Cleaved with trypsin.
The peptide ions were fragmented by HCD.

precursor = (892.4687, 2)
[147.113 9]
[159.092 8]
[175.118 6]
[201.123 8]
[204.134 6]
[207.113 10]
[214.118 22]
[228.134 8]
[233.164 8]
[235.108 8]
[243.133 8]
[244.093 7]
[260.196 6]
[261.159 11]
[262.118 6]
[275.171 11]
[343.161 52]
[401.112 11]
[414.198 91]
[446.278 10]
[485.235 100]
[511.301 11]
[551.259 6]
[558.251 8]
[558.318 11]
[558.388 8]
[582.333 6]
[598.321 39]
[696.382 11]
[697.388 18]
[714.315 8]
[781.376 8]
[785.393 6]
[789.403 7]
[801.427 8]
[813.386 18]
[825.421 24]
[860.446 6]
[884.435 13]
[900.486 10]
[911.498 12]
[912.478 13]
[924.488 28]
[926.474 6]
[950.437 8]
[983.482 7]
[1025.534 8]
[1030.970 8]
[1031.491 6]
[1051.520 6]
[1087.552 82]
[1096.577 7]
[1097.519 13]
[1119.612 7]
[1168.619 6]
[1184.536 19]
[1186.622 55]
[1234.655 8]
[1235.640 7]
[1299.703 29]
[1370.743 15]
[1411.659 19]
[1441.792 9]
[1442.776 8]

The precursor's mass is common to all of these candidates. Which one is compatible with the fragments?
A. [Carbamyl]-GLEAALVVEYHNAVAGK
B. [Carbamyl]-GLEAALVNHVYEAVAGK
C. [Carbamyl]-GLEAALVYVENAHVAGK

C: [Carbamyl]-GLEAALVYVENAHVAGK. Compare the matched b and y ions: 15 for A, 14 for B and 19 for C.

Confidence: 0.99
Fragment assignments:
  485.235 b5
  414.198 b4
  1087.552 y10
  1186.622 y11
  343.161 b3
  598.321 b6
  1299.703 y12
  924.488 y9
  825.421 y8
  214.118 b2
  697.388 b7
  1370.743 y13
  275.171 y3
  511.301 y5
  696.382 y7
  147.113 y1
  243.133 internal LE
  228.134 internal VAG
  244.093 internal EN
  204.134 y2
  860.446 b8
  1168.619 y11-H2O
  582.333 y6